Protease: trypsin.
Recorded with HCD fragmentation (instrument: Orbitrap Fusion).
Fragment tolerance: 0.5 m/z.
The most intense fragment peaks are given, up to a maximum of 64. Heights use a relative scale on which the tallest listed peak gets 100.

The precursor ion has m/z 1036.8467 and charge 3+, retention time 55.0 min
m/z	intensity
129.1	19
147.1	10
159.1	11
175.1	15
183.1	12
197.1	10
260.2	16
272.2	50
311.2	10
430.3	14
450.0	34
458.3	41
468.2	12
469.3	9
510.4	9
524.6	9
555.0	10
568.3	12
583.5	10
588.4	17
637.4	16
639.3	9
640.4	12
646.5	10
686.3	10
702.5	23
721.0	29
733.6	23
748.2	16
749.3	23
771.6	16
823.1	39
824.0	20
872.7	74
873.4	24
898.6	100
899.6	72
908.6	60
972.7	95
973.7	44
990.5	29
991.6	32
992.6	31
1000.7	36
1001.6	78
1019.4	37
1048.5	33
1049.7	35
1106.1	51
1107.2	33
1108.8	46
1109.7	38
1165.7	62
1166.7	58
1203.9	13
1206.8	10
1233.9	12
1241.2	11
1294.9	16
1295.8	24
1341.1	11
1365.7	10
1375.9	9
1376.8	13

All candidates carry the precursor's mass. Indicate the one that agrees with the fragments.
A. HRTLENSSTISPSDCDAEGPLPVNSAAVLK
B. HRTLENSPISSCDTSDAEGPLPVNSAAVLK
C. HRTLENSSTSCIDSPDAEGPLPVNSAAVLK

Answer: B, HRTLENSPISSCDTSDAEGPLPVNSAAVLK.

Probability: 0.99
Annotation:
147.1	y1
260.2	y2
430.3	y4
588.4	y6
702.5	y7
898.6	y9
450.0	y9²⁺
1108.8	y11
555.0	y11²⁺
1165.7	y12
583.5	y12²⁺
1294.9	y13
1365.7	y14
991.6	y29³⁺
637.4	b5
468.2	b8²⁺
1048.5	b9
568.3	b10²⁺
721.0	b13²⁺
771.6	b14²⁺
872.7	b16²⁺
972.7	b18²⁺
1000.7	b19²⁺
1049.7	b20²⁺
1106.1	b21²⁺
1203.9	b23²⁺
1375.9	b27²⁺
129.1	y1-H2O
1295.8	b25-H2O²⁺
899.6	y9 isotope
1109.7	y11 isotope
1166.7	y12 isotope